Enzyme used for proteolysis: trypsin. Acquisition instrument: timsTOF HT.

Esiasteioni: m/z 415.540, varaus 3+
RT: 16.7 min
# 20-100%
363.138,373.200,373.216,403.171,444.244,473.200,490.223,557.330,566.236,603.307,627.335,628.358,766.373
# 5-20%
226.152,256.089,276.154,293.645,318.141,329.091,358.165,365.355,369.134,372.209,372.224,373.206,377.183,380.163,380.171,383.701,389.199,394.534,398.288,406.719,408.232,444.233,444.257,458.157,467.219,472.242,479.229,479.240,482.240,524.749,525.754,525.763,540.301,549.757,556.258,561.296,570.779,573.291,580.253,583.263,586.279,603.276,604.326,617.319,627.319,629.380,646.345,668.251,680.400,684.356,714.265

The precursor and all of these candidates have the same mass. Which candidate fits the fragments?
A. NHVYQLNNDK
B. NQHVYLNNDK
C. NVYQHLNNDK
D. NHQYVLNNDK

Answer B: NQHVYLNNDK. Matches (b and y ions) = 3 for A, 6 for B, 4 for C and 4 for D.

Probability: 95%
What each peak is:
ion	m/z
y4+	490.223
y4-NH3+	473.200
y5+	603.307
b3-NH3+	363.138
y6+	766.373
y3-H2O+	358.165
y5-NH3+	586.279
b9++	549.757
y5-NH3++	293.645
b3+	380.171
b4+	479.240